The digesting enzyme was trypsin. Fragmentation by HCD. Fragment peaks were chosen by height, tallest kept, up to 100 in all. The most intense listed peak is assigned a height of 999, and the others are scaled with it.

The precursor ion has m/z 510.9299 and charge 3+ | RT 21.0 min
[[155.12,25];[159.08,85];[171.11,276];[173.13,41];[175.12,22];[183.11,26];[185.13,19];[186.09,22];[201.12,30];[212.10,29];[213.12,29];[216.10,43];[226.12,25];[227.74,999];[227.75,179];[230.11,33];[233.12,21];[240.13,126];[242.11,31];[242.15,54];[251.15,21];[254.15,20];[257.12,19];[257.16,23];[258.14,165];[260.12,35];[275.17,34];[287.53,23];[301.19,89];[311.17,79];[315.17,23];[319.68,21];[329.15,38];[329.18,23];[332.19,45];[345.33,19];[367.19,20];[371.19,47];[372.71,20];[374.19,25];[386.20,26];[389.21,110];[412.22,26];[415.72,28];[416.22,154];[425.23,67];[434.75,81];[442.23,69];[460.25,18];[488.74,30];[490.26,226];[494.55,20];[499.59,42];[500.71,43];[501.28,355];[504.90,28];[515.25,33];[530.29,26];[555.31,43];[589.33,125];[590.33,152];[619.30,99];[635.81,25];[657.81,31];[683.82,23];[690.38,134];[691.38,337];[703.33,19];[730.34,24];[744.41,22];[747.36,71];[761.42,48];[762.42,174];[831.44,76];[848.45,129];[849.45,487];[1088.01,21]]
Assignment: IQEALTQQSQEQK
Confidence: 90%
Other contenders: none
PTMs: none
Precursor error: -0.4 ppm
Intensity explained: 12%
Cleavages seen: 7 of 12
Marked peaks:
- b2+, 242.15
- y2-H2O+, 257.16
- y2-NH3+, 258.14
- y2+, 275.17
- b3+, 371.19
- y6++, 374.19
- y3-H2O+, 386.20
- b4+, 442.23
- y8++, 488.74
- y4-NH3+, 515.25
- b5+, 555.31
- y5+, 619.30
- y6-NH3+, 730.34
- y6+, 747.36
Looks chimeric with: GLSATVTGGQK/2 at m/z 509.78, with b2+ 171.11, b4+ 329.18, y3+ 332.19, y4+ 389.21, y5+ 490.26, y6+ 589.33, y7+ 690.38, y8+ 761.42, y9+ 848.45